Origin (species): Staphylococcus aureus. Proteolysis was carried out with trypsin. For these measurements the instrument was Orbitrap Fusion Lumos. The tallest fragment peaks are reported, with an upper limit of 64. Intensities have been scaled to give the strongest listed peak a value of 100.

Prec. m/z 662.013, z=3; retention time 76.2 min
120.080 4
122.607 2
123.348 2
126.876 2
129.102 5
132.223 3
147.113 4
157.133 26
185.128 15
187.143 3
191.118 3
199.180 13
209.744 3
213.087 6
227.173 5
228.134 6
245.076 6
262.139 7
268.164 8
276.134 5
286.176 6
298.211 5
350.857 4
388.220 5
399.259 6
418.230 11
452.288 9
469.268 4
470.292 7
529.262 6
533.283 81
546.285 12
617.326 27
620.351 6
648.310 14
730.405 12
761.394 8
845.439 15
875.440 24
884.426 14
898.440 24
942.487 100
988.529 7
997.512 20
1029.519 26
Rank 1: AILTAIDEQSPDIAQGVDK
Confidence in the match: very high, 99%
PTMs: none | Formula: C85H142N22O32 | Observed mass: 1983.017 Da | Order not shown by the fragments: A1-I2, I6-Q9, G16-V17
What each peak is:
129.102	y1-H2O
147.113	y1
157.133	a2
185.128	b2
199.180	internal IL-CO
213.087	internal PD
227.173	internal IL
245.076	internal DE
262.139	y2
268.164	internal LTA-H2O
286.176	internal LTA
298.211	b3
399.259	b4
418.230	y4
452.288	b5-H2O
470.292	b5
529.262	y5-NH3
546.285	y5
617.326	y6
730.405	y7
845.439	y8
942.487	y9
1029.519	y10